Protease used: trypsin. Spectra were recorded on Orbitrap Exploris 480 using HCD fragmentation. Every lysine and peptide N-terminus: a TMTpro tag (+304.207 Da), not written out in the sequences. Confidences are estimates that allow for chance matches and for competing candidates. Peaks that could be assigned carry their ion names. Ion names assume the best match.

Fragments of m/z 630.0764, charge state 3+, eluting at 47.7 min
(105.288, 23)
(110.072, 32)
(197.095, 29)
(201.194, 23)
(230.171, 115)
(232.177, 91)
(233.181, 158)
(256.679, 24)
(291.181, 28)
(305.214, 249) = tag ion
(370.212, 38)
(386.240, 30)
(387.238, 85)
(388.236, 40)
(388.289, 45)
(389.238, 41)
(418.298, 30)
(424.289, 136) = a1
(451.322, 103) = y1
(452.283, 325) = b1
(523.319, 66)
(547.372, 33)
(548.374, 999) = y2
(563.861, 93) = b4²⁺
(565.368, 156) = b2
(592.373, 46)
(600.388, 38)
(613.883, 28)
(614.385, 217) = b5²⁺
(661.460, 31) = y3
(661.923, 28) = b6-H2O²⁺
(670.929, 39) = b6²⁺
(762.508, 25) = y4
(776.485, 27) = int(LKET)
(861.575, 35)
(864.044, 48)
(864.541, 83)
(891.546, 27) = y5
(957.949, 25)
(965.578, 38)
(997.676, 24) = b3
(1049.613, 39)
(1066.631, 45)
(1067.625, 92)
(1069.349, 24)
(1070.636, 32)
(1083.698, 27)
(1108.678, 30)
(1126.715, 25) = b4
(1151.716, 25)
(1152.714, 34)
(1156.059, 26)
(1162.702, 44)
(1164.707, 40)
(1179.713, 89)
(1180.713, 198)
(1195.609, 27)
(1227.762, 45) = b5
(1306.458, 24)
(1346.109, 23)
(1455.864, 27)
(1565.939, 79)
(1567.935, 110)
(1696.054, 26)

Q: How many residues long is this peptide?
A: A total of 8 residues.

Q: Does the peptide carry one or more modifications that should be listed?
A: No, there is none to report.

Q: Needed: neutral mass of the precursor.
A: 1887.207 Da, from (m/z − 1.00728) × 3.

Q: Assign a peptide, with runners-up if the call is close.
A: FLKETIPK (0.99)

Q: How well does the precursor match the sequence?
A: theoretical_mz=630.0744; error=+3.1 ppm.